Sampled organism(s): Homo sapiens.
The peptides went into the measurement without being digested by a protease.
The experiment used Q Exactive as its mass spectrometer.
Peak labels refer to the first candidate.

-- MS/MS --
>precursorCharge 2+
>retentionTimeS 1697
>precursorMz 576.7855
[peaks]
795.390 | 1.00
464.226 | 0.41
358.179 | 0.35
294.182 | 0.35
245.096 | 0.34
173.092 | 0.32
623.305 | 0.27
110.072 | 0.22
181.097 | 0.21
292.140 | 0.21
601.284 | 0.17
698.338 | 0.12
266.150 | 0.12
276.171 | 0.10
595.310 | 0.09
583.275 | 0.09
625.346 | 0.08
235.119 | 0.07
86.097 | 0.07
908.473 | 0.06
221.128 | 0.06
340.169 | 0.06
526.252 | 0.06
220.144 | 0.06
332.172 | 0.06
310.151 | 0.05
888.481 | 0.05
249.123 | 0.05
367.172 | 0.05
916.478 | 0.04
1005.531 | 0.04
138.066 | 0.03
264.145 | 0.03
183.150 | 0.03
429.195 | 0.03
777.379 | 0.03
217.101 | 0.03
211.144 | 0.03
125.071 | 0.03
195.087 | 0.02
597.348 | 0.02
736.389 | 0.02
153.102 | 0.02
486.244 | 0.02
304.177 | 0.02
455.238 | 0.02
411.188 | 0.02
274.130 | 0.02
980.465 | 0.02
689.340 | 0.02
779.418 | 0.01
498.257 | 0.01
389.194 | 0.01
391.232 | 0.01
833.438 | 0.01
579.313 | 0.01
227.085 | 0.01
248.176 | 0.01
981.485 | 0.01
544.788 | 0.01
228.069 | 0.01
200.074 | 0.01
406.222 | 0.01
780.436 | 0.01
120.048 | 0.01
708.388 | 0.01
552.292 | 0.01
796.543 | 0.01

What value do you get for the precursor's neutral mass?
1151.556 Da, from (m/z − 1.00728) × 2.

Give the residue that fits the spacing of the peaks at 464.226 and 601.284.
The residue matching the gap of 137.058 is histidine (H), residue mass 137.059.

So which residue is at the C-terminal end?
Glycine (G)

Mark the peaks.
86.097 imm L/I, 110.072 imm H, 120.048 a1, 173.092 y2, 181.097 b2-CH4SO, 183.150 int. PL-CO, 195.087 int. GH, 211.144 int. PL, 217.101 a2, 227.085 b2-H2O, 235.119 int. PH, 245.096 b2, 292.140 y3-H2O, 294.182 b3-CH4SO, 310.151 y3, 332.172 int. PPH, 340.169 b3-H2O, 358.179 b3, 367.172 y4, 389.194 int. PHPG, 391.232 b4-CH4SO, 464.226 y5, 486.244 int. PPHPG, 526.252 int. PHPGH, 544.788 precursor-CH4SO++, 601.284 y6, 623.305 int. PPHPGH, 625.346 b6-CH4SO, 689.340 b6, 698.338 y7, 779.418 b8-CH4SO, 795.390 y8, 908.473 y9, 916.478 b9-CH4SO, 1005.531 y10

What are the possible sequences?
1. M(ox)PLPPHPGHPG | almost certain, 99%